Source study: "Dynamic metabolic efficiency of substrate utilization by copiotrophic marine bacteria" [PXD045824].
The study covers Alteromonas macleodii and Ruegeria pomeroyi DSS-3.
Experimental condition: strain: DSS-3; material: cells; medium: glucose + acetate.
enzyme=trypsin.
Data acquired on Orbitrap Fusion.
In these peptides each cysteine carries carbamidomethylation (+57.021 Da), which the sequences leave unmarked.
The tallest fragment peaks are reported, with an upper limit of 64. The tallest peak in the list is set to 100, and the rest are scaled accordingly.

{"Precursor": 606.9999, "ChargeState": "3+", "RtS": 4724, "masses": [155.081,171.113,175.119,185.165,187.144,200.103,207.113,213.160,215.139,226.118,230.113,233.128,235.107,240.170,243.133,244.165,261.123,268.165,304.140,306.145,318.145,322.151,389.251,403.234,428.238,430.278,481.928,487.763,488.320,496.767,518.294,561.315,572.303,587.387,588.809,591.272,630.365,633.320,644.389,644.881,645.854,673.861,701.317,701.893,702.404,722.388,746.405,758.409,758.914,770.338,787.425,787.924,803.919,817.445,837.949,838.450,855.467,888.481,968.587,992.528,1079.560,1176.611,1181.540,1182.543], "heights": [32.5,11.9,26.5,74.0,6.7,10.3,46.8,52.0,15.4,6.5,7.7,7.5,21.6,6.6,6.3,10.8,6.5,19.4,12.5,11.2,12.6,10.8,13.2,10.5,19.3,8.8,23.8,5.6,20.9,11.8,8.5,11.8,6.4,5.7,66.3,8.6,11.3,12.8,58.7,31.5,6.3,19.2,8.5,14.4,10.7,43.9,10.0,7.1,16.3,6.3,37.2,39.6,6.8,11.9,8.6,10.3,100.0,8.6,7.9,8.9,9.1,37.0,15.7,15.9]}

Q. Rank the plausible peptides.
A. VIYPGLPSHPQAELAAR - 99%

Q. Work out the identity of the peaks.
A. 175.119 y1; 430.278 y4; 758.409 y7; 855.467 y8; 428.238 y8 2+; 992.528 y9; 496.767 y9 2+; 1079.560 y10; 1176.611 y11; 588.809 y11 2+; 673.861 y13 2+; 722.388 y14 2+; 481.928 y14 3+; 803.919 y15 2+; 213.160 b2; 787.425 b15 2+; 487.763 y9-H2O 2+; 185.165 a2; 155.081 int PG; 171.113 int GL; 200.103 int QA; 215.139 int EL-CO; 226.118 int PQ; 233.128 int YP-CO; 243.133 int EL; 261.123 int YP; 268.165 int PGL; 304.140 int PSH-H2O; 318.145 int YPG; 322.151 int PSH; 787.924 b15 2+ iso1